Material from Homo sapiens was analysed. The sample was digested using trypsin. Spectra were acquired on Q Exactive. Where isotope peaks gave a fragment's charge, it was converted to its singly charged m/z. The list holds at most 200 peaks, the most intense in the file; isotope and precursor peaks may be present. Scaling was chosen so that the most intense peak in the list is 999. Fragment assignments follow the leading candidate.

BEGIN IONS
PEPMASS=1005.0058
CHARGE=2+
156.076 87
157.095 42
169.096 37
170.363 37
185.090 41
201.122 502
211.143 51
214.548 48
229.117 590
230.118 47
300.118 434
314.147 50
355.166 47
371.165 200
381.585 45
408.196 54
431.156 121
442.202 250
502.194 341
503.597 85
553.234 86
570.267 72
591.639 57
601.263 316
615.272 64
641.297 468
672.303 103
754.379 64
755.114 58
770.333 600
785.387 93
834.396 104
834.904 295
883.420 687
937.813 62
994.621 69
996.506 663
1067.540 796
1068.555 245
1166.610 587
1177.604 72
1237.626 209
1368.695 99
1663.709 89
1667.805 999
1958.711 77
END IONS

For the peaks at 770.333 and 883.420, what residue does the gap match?
Gap of 113.087 observed, consistent with residue mass 113.084 for leucine or isoleucine (L/I).

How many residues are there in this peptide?
It contains 20 residues.

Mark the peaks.
y1+ at 156.076; internal PS-CO at 157.095; internal PS at 185.090; a2+ at 201.122; internal LP at 211.143; b2+ at 229.117; b2+ M+1 at 230.118; internal PSD at 300.118; y3+ at 314.147; y4+ at 371.165; internal PSDM at 431.156; y5+ at 442.202; internal PSDMA at 502.194; y6-NH3+ at 553.234; y6+ at 570.267; internal PSDMAV at 601.263; y7+ at 641.297; y8+ at 770.333; y17++ at 834.396; y9+ at 883.420; y10+ at 996.506; y11+ at 1067.540; y12+ at 1166.610; b13+ at 1368.695; y17+ at 1667.805

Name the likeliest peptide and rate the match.
DLLPSDMAVALLEAQAGTGH, probability 0.99

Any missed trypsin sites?
None were missed.